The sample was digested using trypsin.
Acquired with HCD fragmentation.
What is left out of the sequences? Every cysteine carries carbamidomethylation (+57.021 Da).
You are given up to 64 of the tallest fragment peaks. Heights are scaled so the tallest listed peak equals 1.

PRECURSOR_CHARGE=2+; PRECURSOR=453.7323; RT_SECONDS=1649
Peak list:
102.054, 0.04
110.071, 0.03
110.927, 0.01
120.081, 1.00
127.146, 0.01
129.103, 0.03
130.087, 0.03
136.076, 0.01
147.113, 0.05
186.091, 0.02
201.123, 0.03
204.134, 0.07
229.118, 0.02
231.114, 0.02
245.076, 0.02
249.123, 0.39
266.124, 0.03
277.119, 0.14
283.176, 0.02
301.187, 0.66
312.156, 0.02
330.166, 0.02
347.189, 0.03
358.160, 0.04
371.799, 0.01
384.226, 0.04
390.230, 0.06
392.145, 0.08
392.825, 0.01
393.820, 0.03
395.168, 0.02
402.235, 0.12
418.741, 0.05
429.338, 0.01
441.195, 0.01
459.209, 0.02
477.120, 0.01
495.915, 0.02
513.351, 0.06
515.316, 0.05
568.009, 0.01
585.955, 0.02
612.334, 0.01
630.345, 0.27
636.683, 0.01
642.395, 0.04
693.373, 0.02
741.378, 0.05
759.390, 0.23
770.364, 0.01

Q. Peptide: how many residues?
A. Its length is 8 residues.

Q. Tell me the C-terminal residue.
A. K, lysine.

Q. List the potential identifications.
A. FEDLTPGK - secure

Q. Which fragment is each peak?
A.
147.113	y1
204.134	y2
301.187	y3
402.235	y4
515.316	y5
630.345	y6
759.390	y7
277.119	b2
392.145	b3
129.103	y1-H2O
130.087	y1-NH3
283.176	y3-H2O
384.226	y4-H2O
612.334	y6-H2O
741.378	y7-H2O
249.123	a2
201.123	internal DL-CO
229.118	internal DL
245.076	internal ED
312.156	internal DLT-H2O
330.166	internal DLT
358.160	internal EDL
459.209	internal EDLT
102.054	immonium E
120.081	immonium F